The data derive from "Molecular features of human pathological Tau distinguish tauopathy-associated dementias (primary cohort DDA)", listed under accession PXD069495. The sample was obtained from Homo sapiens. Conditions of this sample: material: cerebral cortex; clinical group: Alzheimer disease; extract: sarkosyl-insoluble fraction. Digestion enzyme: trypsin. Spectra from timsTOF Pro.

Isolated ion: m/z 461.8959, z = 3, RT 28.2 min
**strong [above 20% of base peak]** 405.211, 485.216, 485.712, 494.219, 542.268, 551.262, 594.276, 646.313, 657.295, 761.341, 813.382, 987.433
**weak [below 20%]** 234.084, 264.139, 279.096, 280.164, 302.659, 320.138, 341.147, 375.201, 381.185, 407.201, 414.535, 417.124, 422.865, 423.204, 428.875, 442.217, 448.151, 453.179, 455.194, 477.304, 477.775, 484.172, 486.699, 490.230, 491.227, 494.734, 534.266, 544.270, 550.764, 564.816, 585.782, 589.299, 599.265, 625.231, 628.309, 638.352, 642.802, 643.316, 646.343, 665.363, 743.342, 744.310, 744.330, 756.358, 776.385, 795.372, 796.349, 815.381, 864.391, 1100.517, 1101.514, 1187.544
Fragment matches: 405.211 -> y3; 407.201 -> y7++; 428.875 -> y11+++; 485.216 -> y8-H2O++; 485.712 -> y8-NH3++; 490.230 -> b9++; 494.219 -> y8++; 542.268 -> y4; 550.764 -> y9++; 594.276 -> y10++; 628.309 -> b6; 642.802 -> y11++; 657.295 -> y5; 756.358 -> y6; 795.372 -> y7-H2O; 796.349 -> y7-NH3; 813.382 -> y7; 987.433 -> y8; 1100.517 -> y9; 1101.514 -> y9 isotope; 1187.544 -> y10
ID: VPSLC[Propionamide]GVDHTER
Probability: 99%
Alternatives: none
PTMs: propionamide on C5 | Precursor mass error: +3.3 ppm | Share of listed intensity explained: 55% | Bonds covered: 9 of 11 | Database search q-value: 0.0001 | Organism: Homo sapiens | Peptide ends: one end was not made by the enzyme